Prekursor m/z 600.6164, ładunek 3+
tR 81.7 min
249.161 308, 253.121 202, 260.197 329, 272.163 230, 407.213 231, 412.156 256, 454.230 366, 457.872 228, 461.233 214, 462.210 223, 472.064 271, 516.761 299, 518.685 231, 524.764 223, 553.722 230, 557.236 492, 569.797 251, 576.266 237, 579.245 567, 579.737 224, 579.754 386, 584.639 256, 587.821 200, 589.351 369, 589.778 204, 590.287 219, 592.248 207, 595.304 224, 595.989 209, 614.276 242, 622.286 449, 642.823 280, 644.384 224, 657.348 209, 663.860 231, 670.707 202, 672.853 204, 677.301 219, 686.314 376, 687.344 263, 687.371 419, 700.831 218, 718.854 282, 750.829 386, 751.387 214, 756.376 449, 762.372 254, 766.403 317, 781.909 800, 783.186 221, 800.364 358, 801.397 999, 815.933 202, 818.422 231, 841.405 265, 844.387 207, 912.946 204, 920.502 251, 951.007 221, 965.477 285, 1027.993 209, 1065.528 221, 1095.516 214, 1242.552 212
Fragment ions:
801.397 → y6
1095.516 → y8
1242.552 → y9
686.314 → y10²⁺
750.829 → y11²⁺
800.364 → y12²⁺
677.301 → y10-H2O²⁺
687.344 → b6-H2O
ID: LSVEEFFM[Oxidation]DLHNFR 0.90
Calculated mass: 1798.8349 Da | Protein: Protein diaphanous homolog 1 (DIAPH1, O60610) | Position in protein: 1129-1142 | Protein's organism: Homo sapiens | Order taken from the database: L1-S2, F7-M8, D9-R14

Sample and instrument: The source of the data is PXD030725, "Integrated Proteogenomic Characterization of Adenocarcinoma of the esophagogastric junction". The biological source of the sample is Homo sapiens. Digested with trypsin. Instrument: autoflex.